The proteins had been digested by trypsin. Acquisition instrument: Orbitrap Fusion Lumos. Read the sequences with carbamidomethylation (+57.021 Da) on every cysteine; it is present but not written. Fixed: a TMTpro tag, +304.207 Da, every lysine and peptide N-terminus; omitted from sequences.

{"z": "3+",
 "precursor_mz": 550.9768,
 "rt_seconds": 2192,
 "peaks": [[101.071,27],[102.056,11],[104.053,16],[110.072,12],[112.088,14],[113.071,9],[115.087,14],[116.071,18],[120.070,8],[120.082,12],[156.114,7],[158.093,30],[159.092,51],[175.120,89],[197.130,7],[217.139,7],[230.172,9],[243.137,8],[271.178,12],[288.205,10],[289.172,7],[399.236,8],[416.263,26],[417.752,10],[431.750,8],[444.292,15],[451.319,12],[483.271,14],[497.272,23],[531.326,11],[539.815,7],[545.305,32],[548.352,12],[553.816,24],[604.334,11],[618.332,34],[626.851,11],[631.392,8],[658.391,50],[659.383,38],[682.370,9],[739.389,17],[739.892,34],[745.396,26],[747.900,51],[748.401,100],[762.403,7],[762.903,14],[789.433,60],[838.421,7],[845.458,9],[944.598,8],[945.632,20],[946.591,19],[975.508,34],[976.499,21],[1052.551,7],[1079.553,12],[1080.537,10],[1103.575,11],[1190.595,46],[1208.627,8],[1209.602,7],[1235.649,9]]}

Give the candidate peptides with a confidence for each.
RSQWMLEQLR (firm)

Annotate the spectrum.
175.120 y1; 288.205 y2; 416.263 y3; 545.305 y4; 658.391 y5; 789.433 y6; 975.508 y7; 1103.575 y8; 1190.595 y9; 548.352 b2; 431.750 b4^2; 497.272 b5^2; 553.816 b6^2; 1235.649 b7; 618.332 b7^2; 682.370 b8^2; 158.093 y1-17; 271.178 y2-17; 399.236 y3-17; 531.326 b2-17; 659.383 b3-17; 845.458 b4-17; 976.499 b5-17; 243.137 int. LE; 101.071 Imm-Q; 102.056 Imm-E; 104.053 Imm-M; 112.088 Imm-R-17; 159.092 Imm-W

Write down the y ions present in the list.
y1, y2, y3, y4, y5, y6, y7, y8 and y9.

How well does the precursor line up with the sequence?
Computed m/z 550.9738, giving +5.4 ppm error.

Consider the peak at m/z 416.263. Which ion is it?
The peak at m/z 416.263 comes from y3, that is, the last 3 residues (QLR), charge 1+.

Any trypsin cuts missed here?
1, after R1.